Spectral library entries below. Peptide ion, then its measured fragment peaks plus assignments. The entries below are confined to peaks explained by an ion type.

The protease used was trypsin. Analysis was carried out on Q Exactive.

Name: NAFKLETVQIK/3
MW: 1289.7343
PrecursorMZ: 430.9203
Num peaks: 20
102.056 150 imm(E)
120.081 525 imm(F)
129.103 999 y1-H2O
130.087 167 y1-NH3
147.113 235 y1
158.093 189 a2
173.129 81 TV-CO internal
201.124 58 TV internal
228.135 95 VQ internal
260.197 145 y2
276.173 66 FK internal
329.182 111 TVQ internal
370.247 133 y3-H2O
371.229 267 y3-NH3
388.257 133 y3
487.324 153 y4
588.374 164 y5
699.405 69 y6-H2O
717.418 130 y6
830.503 190 y7
How sure: near certain

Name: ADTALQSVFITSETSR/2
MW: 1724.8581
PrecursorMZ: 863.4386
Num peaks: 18
112.088 53 imm(R-NH3)
120.082 56 imm(F)
173.093 97 TA internal
175.118 88 y1
187.072 82 b2
242.150 70 LQ internal
270.109 337 b3-H2O
288.120 204 b3
341.146 261 b4-H2O
359.155 72 b4
579.274 162 y5
680.316 443 y6
793.403 310 y7
940.471 999 y8
1039.539 227 y9
1126.579 767 y10
1237.627 158 y11-NH3
1254.624 398 y11
How sure: near certain

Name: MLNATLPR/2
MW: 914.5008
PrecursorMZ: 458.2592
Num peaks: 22
104.054 454 imm(M)
112.087 35 imm(R-NH3)
175.120 139 y1
186.088 86 NA internal
200.140 34 LN-CO internal
217.138 939 a2
228.135 60 LN internal
245.133 110 b2
255.146 426 y2-NH3
269.125 144 NAT-H2O internal
272.173 232 y2
287.135 50 NAT internal
359.175 40 b3
368.229 44 y3-NH3
385.257 107 y3
486.304 271 y4
557.343 320 y5
653.375 45 y6-H2O
654.360 154 y6-NH3
671.387 999 y6
767.438 71 y7-NH3
784.470 205 y7
How sure: near certain